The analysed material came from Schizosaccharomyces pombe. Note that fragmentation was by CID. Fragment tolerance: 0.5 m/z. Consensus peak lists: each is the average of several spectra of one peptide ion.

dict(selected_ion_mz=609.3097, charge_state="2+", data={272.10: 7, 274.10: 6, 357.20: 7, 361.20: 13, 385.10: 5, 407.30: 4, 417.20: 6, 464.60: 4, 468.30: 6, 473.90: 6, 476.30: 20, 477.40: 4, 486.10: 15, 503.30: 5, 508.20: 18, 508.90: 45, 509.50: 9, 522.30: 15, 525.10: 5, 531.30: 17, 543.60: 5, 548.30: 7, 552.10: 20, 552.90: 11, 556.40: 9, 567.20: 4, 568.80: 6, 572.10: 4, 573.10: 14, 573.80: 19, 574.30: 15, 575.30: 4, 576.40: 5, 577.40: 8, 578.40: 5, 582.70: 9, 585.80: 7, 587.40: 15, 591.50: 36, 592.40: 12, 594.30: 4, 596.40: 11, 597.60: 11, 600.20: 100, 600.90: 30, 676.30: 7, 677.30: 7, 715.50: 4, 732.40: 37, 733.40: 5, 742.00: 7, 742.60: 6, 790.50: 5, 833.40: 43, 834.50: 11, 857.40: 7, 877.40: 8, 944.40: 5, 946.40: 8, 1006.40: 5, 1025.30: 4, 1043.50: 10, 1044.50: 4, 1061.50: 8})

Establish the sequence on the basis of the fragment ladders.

Precursor at m/z 609.3097 and 2+, hence neutral mass 1216.605 Da.

The y series is read from the C-terminus and starts from water plus a proton (19.018):
y2 274.10: +255.08 = a gap (could be R + V, in either order)
y3 361.20: +87.10 = S
y4 476.30: +115.10 = D
y6 732.40: +256.10 = a gap consistent with K/Q + K/Q
y7 833.40: +101.00 = T
y8 946.40: +113.00 = L/I
y9 1061.50: +115.10 = D
Taking the last y ion from MH+ leaves 156.11 = a gap (could be R, or G + V, in either order)

We read the b series from the N-terminus, starting from a proton (1.007):
b? 272.10: +271.09 = a gap (could be D + R, in either order)
b? 385.10: +113.00 = L/I
b? 857.40: +472.30 = unidentified residues
b? 944.40: +87.00 = S
b? 1043.50: +99.10 = V
Remaining mass between the last b ion and MH+ - H2O: 156.10 = R

The steps fix [156.11]DLT[256.10]DSVR, where a mass stands for residues that they leave open. Leu and Ile weigh the same, so both are written L.

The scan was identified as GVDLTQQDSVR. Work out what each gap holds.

GV accounts for the 156.11 gap (calc. 156.090).
QQ accounts for the 256.10 gap (calc. 256.117).
Its calculated mass is 1216.605 Da, and the precursor gives 1216.605.

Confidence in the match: 0.99
Ions assigned: b3 = 272.10 | y2 = 274.10 | a4 = 357.20 | y3 = 361.20 | b4 = 385.10 | y7 2+ = 417.20 | b5-H2O = 468.30 | y8 2+ = 473.90 | y4 = 476.30 | y4 isotope = 477.40 | y9 2+ = 531.30 | precursor-H2O 2+ = 600.20 | y6 = 732.40 | y6 isotope = 733.40 | y7 = 833.40 | y7 isotope = 834.50 | b8 = 857.40 | b9 = 944.40 | y8 = 946.40 | b10 = 1043.50 | y9 = 1061.50